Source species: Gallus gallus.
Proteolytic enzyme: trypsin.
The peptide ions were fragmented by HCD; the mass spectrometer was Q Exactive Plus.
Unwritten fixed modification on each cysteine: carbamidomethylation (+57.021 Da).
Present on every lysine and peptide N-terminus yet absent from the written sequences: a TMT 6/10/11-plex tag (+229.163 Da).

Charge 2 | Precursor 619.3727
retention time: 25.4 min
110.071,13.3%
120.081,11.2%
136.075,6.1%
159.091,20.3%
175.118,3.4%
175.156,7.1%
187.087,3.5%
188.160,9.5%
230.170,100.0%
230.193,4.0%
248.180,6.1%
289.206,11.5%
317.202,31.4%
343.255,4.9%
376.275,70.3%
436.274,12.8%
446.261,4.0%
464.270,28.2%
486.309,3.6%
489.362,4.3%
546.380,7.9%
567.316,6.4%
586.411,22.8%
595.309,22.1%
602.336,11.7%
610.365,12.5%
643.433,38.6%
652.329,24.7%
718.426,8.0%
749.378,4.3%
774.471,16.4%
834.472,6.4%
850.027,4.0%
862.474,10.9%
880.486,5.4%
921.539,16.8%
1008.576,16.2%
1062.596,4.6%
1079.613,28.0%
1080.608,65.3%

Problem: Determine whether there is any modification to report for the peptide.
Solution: Modifications to report: none.

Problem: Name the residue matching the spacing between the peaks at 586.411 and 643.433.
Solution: A gap of 57.022 fits glycine (G), residue mass 57.021.

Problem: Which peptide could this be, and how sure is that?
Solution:
1. SFMGPLK (prob. 99%)

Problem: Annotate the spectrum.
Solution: 120.08 (imm(F)), 230.17 (whole tag), 289.21 (a1), 317.20 (b1), 376.28 (y1), 436.27 (a2), 446.26 (b2-H2O), 464.27 (b2), 489.36 (y2), 567.32 (a3), 586.41 (y3), 595.31 (b3), 610.37 (precursor-H2O++), 643.43 (y4), 652.33 (b4), 749.38 (b5), 774.47 (y5), 834.47 (a6), 862.47 (b6), 921.54 (y6)

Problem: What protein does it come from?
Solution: Large ribosomal subunit protein uL3 (RCJMB04_14e22, Q5ZJZ2), residues 387 to 393 (shared; other genes: 1).

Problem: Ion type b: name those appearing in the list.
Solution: b1, b2, b3, b4, b5 and b6.

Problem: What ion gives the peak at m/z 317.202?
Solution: m/z 317.202 is due to b1, that is, the first residue (S), charge 1+.

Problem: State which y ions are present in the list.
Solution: y1, y2, y3, y4, y5 and y6.